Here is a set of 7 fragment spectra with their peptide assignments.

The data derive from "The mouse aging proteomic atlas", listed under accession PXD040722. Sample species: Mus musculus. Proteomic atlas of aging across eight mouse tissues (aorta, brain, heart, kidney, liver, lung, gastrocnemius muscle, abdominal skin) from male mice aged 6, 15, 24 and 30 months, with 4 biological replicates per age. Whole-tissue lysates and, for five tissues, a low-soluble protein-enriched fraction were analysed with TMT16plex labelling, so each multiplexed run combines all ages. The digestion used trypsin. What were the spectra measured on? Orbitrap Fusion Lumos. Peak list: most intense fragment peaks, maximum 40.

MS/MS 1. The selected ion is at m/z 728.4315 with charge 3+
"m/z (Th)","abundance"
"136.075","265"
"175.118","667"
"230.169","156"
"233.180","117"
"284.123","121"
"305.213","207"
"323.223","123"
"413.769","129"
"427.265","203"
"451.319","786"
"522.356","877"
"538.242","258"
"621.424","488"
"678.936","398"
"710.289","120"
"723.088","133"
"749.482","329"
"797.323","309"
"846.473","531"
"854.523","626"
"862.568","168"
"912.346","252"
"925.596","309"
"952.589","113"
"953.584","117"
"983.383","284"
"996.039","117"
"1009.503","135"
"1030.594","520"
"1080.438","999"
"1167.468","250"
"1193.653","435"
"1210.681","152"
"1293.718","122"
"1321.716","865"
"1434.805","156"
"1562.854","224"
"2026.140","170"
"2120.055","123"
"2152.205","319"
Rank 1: [+304.2071]-RAQADLAYQLQVAK[+304.2071], 99%
Fragment assignments: 451.319 y1 +K[+304.2071], 522.356 y2 +A, 621.424 y3 +V, 749.482 y4 +Q, 862.568 y5 +L, 846.473 b5, 1030.594 b7 +LA, 1193.653 b8 +Y, 1321.716 b9 +Q, 1434.805 b10 +L, 1562.854 b11 +Q, 1293.718 a9, 136.075 imm. Y, 305.213 cleaved tag

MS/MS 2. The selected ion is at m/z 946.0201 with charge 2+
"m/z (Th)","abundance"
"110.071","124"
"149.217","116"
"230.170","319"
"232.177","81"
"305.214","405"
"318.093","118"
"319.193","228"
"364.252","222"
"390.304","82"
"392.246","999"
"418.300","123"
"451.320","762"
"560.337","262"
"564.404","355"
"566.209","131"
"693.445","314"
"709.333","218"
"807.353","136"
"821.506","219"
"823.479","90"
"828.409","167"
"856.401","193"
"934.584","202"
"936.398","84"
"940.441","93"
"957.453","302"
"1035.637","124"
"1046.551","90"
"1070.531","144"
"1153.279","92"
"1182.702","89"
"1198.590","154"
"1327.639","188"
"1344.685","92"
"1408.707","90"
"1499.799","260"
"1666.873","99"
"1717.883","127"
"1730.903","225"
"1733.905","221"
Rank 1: [+304.2071]-SPAC[+45.9877]FTLQELK[+304.2071], 90%
Fragment assignments: 451.320 y1 +K[+304.2071], 564.404 y2 +L, 693.445 y3 +E, 821.506 y4 +Q, 934.584 y5 +L, 1035.637 y6 +T, 1182.702 y7 +F, 1499.799 y10 +PAC[+45.9877], 392.246 b1 +[+304.2071]-S, 560.337 b3 +PA, 709.333 b4 +C[+45.9877], 856.401 b5 +F, 957.453 b6 +T, 1070.531 b7 +L, 1198.590 b8 +Q, 1327.639 b9 +E, 364.252 a1, 828.409 a5, 318.093 int(PAC[+45.9877]), 566.209 int(PAC[+45.9877]FT), 305.214 cleaved tag

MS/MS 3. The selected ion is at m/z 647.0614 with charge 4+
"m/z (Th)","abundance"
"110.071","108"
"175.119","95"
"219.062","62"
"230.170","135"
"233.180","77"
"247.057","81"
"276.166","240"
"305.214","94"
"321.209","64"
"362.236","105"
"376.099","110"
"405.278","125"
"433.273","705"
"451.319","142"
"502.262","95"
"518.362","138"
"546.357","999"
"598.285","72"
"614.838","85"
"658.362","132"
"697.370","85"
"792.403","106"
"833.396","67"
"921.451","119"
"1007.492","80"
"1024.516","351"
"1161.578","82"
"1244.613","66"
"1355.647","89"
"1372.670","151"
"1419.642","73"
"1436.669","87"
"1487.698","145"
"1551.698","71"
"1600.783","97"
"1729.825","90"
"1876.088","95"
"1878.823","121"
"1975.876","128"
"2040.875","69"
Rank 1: [+304.2071]-GALPC[+45.9877]ELDQM[+15.9949]HPGPDRPETR, 90%
Fragment assignments: 175.119 y1 +R, 276.166 y2 +T, 502.262 y4 +PE, 658.362 y5 +R, 1024.516 y9, 1161.578 y10 +H, 1436.669 y12 +QM[+15.9949], 1551.698 y13 +D, 362.236 b1 +[+304.2071]-G, 433.273 b2 +A, 546.357 b3 +L, 792.403 b5 +PC[+45.9877], 921.451 b6 +E, 1007.492 y9-NH3, 1244.613 y11-CH4SO, 1372.670 y12-CH4SO, 1419.642 y12-NH3, 1487.698 y13-CH4SO, 1600.783 y14-CH4SO, 1729.825 y15-CH4SO, 1878.823 y16-CH4SO, 1975.876 y17-CH4SO, 405.278 a2, 518.362 a3, 219.062 int(PC[+45.9877]-CO), 247.057 int(PC[+45.9877]), 376.099 int(PC[+45.9877]E), 110.071 imm. H, 305.214 cleaved tag

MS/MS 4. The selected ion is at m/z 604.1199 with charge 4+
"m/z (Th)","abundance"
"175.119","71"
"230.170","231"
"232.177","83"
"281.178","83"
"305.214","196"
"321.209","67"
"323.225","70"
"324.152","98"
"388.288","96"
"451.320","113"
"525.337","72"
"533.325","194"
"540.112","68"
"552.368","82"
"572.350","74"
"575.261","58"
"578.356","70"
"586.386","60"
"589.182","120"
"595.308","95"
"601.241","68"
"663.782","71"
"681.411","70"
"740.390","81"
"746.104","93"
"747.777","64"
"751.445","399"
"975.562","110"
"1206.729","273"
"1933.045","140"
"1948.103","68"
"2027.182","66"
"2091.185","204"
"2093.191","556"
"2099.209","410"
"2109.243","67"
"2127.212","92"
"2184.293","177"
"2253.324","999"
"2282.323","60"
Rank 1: [+304.2071]-SGYQAGK[+304.2071]K[+304.2071]ETK[+304.2071], 90%
Fragment assignments: 451.320 y1 +K[+304.2071], 552.368 y2 +T, 681.411 y3 +E, 740.390 b4, 578.356 b8+++, 305.214 cleaved tag

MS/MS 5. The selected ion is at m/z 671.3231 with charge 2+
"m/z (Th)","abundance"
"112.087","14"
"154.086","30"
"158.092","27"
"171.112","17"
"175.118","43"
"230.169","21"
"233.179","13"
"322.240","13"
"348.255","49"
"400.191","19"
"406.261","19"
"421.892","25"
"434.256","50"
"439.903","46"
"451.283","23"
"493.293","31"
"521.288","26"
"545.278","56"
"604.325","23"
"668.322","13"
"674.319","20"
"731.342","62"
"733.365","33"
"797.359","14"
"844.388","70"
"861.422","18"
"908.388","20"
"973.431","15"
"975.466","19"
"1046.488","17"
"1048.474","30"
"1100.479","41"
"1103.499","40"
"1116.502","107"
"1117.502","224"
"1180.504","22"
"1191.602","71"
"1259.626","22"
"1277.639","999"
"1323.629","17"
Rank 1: [+304.2071]-ESM[+15.9949]EQNAGR, 90%
Fragment assignments: 175.118 y1 +R, 545.278 y5, 674.319 y6 +E, 908.388 y8 +SM[+15.9949], 434.256 b1 +[+304.2071]-E, 521.288 b2 +S, 668.322 b3 +M[+15.9949], 797.359 b4 +E, 158.092 y1-NH3, 400.191 y4-NH3, 844.388 y8-CH4SO, 604.325 b3-CH4SO, 733.365 b4-CH4SO, 861.422 b5-CH4SO, 975.466 b6-CH4SO, 406.261 a1, 493.293 a2, 112.087 imm. R-NH3

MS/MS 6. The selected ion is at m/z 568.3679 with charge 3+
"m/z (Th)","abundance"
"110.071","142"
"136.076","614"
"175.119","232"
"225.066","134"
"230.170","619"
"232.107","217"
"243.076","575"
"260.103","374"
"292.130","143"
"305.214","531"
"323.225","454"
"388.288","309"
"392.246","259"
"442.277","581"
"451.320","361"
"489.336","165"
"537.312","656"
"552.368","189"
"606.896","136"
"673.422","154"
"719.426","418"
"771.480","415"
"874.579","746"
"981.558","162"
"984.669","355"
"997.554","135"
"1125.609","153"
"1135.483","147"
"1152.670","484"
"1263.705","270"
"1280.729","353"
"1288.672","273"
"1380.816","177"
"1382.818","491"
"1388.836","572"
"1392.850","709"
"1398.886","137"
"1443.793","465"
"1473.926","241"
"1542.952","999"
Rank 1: [+304.2071]-SVLDK[+304.2071]TK[+304.2071], 90%
Fragment assignments: 451.320 y1 +K[+304.2071], 552.368 y2 +T, 984.669 y3 +K[+304.2071], 606.896 y5++ +LD, 392.246 b1 +[+304.2071]-S, 719.426 b4 +VLD, 305.214 cleaved tag

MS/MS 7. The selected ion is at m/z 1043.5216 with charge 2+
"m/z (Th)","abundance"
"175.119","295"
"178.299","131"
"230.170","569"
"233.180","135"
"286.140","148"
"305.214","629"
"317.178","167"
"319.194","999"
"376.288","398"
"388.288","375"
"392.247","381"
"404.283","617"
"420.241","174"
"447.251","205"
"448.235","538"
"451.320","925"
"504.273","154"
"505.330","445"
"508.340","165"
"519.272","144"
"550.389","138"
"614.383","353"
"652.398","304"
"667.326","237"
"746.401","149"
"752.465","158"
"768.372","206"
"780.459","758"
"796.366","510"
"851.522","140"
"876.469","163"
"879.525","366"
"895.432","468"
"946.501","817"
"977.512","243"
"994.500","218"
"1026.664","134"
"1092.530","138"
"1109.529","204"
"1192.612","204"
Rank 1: [+304.2071]-VC[+45.9877]NEVVDTC[+45.9877]LYK[+304.2071], 90%
Fragment assignments: 451.320 y1 +K[+304.2071], 614.383 y2 +Y, 876.469 y4 +C[+45.9877]L, 977.512 y5 +T, 1092.530 y6 +D, 404.283 b1 +[+304.2071]-V, 667.326 b3 +C[+45.9877]N, 796.366 b4 +E, 895.432 b5 +V, 994.500 b6 +V, 1109.529 b7 +D, 376.288 a1, 768.372 a4, 305.214 cleaved tag